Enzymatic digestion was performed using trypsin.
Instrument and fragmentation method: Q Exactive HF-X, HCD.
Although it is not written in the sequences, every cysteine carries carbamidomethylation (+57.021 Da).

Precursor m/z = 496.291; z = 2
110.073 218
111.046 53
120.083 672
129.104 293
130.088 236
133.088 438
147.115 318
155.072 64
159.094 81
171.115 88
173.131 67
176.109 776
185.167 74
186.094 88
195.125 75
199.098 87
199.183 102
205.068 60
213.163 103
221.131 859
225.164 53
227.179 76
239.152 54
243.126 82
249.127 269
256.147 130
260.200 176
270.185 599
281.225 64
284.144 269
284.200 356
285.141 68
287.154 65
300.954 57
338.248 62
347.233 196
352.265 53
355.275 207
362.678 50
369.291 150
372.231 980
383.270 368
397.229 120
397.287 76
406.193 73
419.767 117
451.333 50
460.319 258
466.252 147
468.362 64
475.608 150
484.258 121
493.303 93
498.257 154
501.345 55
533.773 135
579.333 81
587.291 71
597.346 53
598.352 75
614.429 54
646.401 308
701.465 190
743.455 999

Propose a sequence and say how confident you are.
FTPWLSLK (confidence 99%)

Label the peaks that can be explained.
120.083,immonium F
129.104,y1-H2O+
130.088,y1-NH3+
147.115,y1+
159.094,immonium W
221.131,a2+
249.127,b2+
256.147,int(PW-CO)
260.200,y2+
284.144,int(PW)
347.233,y3+
372.231,y6++
397.229,int(PWL)
460.319,y4+
597.346,int(PWLSL)
646.401,y5+
743.455,y6+

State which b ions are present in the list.
b2.